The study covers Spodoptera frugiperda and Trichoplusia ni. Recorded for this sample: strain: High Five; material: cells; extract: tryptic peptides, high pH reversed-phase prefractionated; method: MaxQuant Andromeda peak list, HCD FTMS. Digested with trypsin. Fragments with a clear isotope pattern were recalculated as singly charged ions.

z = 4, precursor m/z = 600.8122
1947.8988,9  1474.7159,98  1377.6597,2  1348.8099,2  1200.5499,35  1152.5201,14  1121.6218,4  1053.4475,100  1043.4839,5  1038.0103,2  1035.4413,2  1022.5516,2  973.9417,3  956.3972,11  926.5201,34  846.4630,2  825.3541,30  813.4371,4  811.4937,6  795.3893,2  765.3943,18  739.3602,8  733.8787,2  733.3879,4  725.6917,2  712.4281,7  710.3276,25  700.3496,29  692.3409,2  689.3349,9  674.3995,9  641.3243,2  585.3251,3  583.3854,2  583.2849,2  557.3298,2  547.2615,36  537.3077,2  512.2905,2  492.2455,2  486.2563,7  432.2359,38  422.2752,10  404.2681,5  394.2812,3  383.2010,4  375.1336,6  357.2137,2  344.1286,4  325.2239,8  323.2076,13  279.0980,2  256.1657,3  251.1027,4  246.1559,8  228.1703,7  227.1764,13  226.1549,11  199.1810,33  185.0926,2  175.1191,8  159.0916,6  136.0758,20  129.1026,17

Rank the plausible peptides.
1) IIVKEEVDPPKVPMDYDWAR: 99%

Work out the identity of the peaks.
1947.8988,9 [?]  1474.7159,98 [y12]  1377.6597,2 [y11]  1348.8099,2 [?]  1200.5499,35 [?]  1152.5201,14 [y9]  1121.6218,4 [?]  1053.4475,100 [y8]  1043.4839,5 [?]  1038.0103,2 [y17^2]  1035.4413,2 [y8-H2O]  1022.5516,2 [?]  973.9417,3 [y16^2]  956.3972,11 [y7]  926.5201,34 [b8]  846.4630,2 [?]  825.3541,30 [y6]  813.4371,4 [?]  811.4937,6 [b7]  795.3893,2 [?]  765.3943,18 [?]  739.3602,8 [?]  733.8787,2 [?]  733.3879,4 [?]  725.6917,2 [?]  712.4281,7 [b6]  710.3276,25 [y5]  700.3496,29 [?]  692.3409,2 [y17^3]  689.3349,9 [y11^2]  674.3995,9 [b12^2]  641.3243,2 [?]  585.3251,3 [?]  583.3854,2 [b5]  583.2849,2 [?]  557.3298,2 [?]  547.2615,36 [y4]  537.3077,2 [?]  512.2905,2 [b9^2]  492.2455,2 [y12^3]  486.2563,7 [VKEE internal]  432.2359,38 [y3]  422.2752,10 [PPKV internal]  404.2681,5 [?]  394.2812,3 [?]  383.2010,4 [?]  375.1336,6 [?]  357.2137,2 [VKE internal]  344.1286,4 [PMD internal]  325.2239,8 [PKV internal]  323.2076,13 [PPK internal]  279.0980,2 [DY internal]  256.1657,3 [?]  251.1027,4 [DY-CO internal]  246.1559,8 [y2]  228.1703,7 [VK internal]  227.1764,13 [b2]  226.1549,11 [PK internal]  199.1810,33 [a2]  185.0926,2 [?]  175.1191,8 [y1]  159.0916,6 [imm W]  136.0758,20 [imm Y]  129.1026,17 [?]

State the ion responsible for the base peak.
It is y8 at m/z 1053.4475: the last 8 residues (PMDYDWAR), charge 1+.